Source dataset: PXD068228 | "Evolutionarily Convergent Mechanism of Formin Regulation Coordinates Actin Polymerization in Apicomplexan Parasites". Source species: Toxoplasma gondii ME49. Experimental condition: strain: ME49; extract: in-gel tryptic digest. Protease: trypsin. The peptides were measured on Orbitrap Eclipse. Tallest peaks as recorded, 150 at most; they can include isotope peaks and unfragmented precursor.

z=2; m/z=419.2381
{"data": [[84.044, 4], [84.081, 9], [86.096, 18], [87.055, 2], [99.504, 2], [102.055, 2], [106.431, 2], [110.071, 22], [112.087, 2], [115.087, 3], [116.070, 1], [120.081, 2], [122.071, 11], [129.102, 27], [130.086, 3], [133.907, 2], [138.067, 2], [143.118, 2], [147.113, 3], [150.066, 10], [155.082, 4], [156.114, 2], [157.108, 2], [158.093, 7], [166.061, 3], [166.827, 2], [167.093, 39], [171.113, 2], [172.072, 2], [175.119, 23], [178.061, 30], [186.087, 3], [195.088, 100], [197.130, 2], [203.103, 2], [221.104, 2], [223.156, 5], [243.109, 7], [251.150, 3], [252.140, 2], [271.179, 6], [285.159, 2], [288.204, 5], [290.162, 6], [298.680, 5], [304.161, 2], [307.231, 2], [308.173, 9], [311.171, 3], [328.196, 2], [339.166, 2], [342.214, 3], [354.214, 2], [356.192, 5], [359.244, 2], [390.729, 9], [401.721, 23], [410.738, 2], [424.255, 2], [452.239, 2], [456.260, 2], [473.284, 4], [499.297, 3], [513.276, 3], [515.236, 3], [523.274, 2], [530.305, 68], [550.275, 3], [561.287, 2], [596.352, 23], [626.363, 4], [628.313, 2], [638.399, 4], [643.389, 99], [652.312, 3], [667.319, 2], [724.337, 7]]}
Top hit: GHLGNALR [very high]
Calculated monoisotopic mass: 836.4617 Da
Precursor error: -0.0 ppm
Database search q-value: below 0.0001
Organism: Toxoplasma gondii
Order not shown by the fragments: none
Peak identities: 86.10 (immonium L/I); 87.06 (immonium N); 110.07 (immonium H); 112.09 (immonium R-NH3); 143.12 (internal LG-CO); 157.11 (y1-H2O); 158.09 (y1-NH3); 167.09 (a2); 171.11 (internal LG); 172.07 (internal GN); 175.12 (y1); 186.09 (internal NA); 195.09 (b2); 223.16 (internal HL-CO); 243.11 (internal GNA); 251.15 (internal HL); 271.18 (y2-NH3); 285.16 (internal LGN); 288.20 (y2); 290.16 (b3-H2O); 308.17 (b3); 342.21 (y3-NH3); 356.19 (internal LGNA); 359.24 (y3); 390.73 (y7²⁺); 456.26 (y4-NH3); 473.28 (y4); 513.28 (y5-NH3); 530.31 (y5); 550.28 (b6); 626.36 (y6-NH3); 643.39 (y6)